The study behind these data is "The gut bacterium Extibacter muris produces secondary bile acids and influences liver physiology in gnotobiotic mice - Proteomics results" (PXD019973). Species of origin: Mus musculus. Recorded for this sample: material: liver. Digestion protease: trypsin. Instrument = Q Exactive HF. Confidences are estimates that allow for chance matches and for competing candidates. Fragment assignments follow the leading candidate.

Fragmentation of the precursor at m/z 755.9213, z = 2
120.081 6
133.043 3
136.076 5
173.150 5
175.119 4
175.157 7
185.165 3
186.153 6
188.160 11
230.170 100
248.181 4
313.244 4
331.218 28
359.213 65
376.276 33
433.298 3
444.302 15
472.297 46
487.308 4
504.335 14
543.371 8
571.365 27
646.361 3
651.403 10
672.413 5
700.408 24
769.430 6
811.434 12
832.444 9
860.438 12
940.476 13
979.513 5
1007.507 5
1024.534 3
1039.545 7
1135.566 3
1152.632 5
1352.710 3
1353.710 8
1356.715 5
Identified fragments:
- 120.081: immonium F
- 133.043: immonium C(cam)
- 230.170: intact tag
- 331.218: a(1)
- 359.213: b(1)
- 376.276: y(1)
- 444.302: a(2)
- 472.297: b(2)
- 487.308: y(2)-NH3
- 504.335: y(2)
- 543.371: a(3)
- 571.365: b(3)
- 651.403: y(3)
- 672.413: a(4)
- 700.408: b(4)
- 811.434: y(4)
- 832.444: a(5)
- 860.438: b(5)
- 940.476: y(5)
- 979.513: a(6)
- 1007.507: b(6)
- 1039.545: y(6)
- 1135.566: b(7)
- 1152.632: y(7)
Best match: [+229.1629]-ELVEC[+57.0215]FQK[+229.1629]
Match confidence: firm, 99%
Modifications: a TMT 6/10/11-plex tag on the N-terminus, carbamidomethylation on C5 and a TMT 6/10/11-plex tag on K8; Precursor mass error: +0.9 ppm; Cleavages seen: 7 of 7; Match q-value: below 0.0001; Taxon: Mus musculus; Measured neutral mass: 1509.828 Da